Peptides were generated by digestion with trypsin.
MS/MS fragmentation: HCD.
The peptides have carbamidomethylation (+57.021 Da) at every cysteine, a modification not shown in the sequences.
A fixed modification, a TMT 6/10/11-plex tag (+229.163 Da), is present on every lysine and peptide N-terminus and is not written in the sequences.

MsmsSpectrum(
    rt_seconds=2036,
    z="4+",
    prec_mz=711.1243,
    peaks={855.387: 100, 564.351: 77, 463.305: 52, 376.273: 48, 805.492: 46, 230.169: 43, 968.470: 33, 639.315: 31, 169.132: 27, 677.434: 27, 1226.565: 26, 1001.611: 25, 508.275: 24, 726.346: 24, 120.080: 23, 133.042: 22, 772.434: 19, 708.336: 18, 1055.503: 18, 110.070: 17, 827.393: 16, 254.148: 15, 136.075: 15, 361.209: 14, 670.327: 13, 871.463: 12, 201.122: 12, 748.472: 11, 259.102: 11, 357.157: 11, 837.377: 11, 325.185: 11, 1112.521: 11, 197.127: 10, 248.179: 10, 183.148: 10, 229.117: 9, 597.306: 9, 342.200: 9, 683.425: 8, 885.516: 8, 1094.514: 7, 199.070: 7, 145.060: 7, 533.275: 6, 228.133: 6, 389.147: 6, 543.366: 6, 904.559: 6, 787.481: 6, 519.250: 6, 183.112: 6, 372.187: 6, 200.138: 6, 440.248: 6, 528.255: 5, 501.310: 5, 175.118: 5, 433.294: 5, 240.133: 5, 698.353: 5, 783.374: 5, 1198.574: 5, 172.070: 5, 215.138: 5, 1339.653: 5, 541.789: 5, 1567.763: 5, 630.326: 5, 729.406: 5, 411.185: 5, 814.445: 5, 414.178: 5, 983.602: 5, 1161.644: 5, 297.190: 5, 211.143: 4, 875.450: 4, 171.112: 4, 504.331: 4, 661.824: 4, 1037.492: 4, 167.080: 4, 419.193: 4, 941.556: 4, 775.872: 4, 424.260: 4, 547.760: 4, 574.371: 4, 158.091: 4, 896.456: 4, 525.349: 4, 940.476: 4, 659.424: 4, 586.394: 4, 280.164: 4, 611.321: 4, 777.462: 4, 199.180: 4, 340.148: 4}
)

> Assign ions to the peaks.
855.39: b5 | 564.35: y3 | 463.31: y2 | 376.27: y1 | 805.49: y6 | 230.17: cleaved tag | 968.47: b6 | 639.32: b3 | 169.13: internal-PV-CO | 677.43: y4 | 1226.57: b9 | 1001.61: y8 | 508.28: b2 | 726.35: b4 | 120.08: imm(F) | 133.04: imm(C(cam)) | 708.34: b4-H2O | 1055.50: b7 | 827.39: a5 | 254.15: internal-PVG | 361.21: b1 | 201.12: internal-LS | 748.47: y5 | 259.10: internal-SGN | 357.16: internal-CPV | 837.38: b5-H2O | 325.19: internal-PVGA | 1112.52: b8 | 197.13: internal-PV | 229.12: internal-ID | 342.20: internal-IID | 1094.51: b8-H2O | 145.06: internal-SG | 228.13: internal-NI | 389.15: internal-DIC | 904.56: y7 | 787.48: y6-H2O | 183.11: internal-LS-H2O | 372.19: internal-LSGN | 200.14: internal-NI-CO | 501.31: y8++ | 698.35: a4 | 1198.57: a9 | 172.07: internal-GN | 215.14: internal-LT | 1339.65: b10 | 1567.76: b12 | 414.18: internal-CPVG | 983.60: y8-H2O | 1161.64: y9 | 1037.49: b7-H2O | 940.48: a6 | 659.42: y4-H2O | 611.32: a3

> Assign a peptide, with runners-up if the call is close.
MFMSELSGNIIDICPVGALTSK
How sure: confident, 99%

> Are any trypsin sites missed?
No missed sites.

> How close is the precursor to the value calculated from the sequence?
Compared with the calculated m/z (711.1296), the error amounts to -7.4 ppm.